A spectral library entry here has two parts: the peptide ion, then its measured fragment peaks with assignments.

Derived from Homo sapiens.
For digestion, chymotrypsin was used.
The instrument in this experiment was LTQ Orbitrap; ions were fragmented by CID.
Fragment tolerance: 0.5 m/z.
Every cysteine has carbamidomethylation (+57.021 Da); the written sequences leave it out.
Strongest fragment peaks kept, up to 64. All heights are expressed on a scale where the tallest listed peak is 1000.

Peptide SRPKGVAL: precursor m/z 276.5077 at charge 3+
86.03: 290 imm(L/I);
119.98: 223;
129.02: 192;
158.06: 67;
171.10: 179;
180.21: 806;
185.07: 50 y2-H2O;
189.14: 46;
191.75: 50;
198.57: 476;
199.28: 56;
200.12: 333;
202.14: 49;
204.20: 122;
205.08: 123;
212.70: 539;
217.11: 90;
219.11: 54;
221.13: 257;
226.22: 157;
227.48: 126;
228.17: 180;
230.11: 77;
231.09: 75;
232.08: 264;
233.11: 865 b7+++;
234.14: 142;
235.11: 392 b4++;
236.84: 87;
239.93: 66;
241.10: 119;
242.00: 100;
244.29: 215 y5++ or b2;
245.17: 725;
250.27: 70;
250.98: 71;
252.46: 49;
272.22: 67;
280.16: 54;
283.83: 816;
291.98: 343;
300.81: 964;
322.11: 99;
322.95: 320;
331.80: 748;
339.19: 90;
341.06: 1000 b3;
342.28: 80;
348.24: 132;
348.88: 65 b7++;
356.32: 166;
357.42: 839;
359.14: 897 y4;
360.28: 142 y4 13C;
362.37: 128;
405.96: 53;
438.28: 116;
439.33: 72;
451.48: 179;
452.42: 114;
454.43: 68;
469.28: 432 b4;
470.34: 126 b4 13C;
472.29: 86
Match probability: 0.85